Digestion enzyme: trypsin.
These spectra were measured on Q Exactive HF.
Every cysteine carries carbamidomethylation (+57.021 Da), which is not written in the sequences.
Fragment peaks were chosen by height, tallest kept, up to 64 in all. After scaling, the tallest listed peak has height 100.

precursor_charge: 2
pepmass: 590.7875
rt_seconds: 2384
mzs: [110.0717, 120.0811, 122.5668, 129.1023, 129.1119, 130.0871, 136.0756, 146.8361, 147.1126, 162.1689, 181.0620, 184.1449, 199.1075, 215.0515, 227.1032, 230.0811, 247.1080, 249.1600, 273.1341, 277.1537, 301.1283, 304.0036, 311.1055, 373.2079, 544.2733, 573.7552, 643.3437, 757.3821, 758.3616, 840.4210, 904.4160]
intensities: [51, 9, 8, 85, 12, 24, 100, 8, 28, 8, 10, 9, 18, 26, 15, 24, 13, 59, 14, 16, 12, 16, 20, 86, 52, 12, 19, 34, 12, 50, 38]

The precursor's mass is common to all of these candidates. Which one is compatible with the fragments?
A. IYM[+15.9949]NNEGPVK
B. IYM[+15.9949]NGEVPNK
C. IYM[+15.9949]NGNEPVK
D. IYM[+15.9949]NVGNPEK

The answer is IYM[+15.9949]NVGNPEK, option D. Matched b and y ions by option: 5 for A, 5 for B, 5 for C and 7 for D.

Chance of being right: 0.99
Peaks accounted for: y1 at 147.1126; y3 at 373.2079; y5 at 544.2733; y6 at 643.3437; y7 at 757.3821; y8 at 904.4160; b2 at 277.1537; y1-H2O at 129.1023; y1-NH3 at 130.0871; y8-CH4SO at 840.4210; a2 at 249.1600; internal PE-CO at 199.1075; internal PE at 227.1032; internal YM[+15.9949] at 311.1055; Imm-Y at 136.0756